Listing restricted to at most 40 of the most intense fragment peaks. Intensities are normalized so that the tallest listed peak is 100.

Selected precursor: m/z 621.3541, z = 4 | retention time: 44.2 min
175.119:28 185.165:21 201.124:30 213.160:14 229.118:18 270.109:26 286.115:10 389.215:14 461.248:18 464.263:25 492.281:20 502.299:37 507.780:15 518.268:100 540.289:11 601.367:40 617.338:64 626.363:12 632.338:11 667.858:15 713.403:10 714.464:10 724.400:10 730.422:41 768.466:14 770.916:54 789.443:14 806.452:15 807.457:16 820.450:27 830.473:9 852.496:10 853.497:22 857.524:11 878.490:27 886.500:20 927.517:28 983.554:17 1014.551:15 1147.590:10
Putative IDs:
1) IAIKDAGVKVSDIDDVILVGGQTR (prob. 90%)
Mods: none; Calculated mass: 2481.3803 Da; Mass error: +2.8 ppm; Share of listed intensity explained: 49%; Cleavages seen: 9 of 23; Measured neutral mass: 2481.387 Da
Assignments: y1+ at 175.119 | int VI-CO at 185.165 | int DI-CO at 201.124 | int VI at 213.160 | int DI at 229.118 | y4+ at 461.248 | y5+ at 518.268 | y6+ at 617.338 | b14++ at 713.403 | y7+ at 730.422 | b8+ at 768.466 | b15++ at 770.916 | b16++ at 820.450

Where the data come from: The sample was obtained from Burkholderia sp. H5.7(2011). The sample: strain: SRS-46; genome: SAMN08567954; material: cells; treatment: untreated (no uranium); dose: 0 µM uranium; time: 1 day; medium: 4 M medium with 0.04% yeast extract. Enzyme: trypsin. Mass spectrometer: Q Exactive.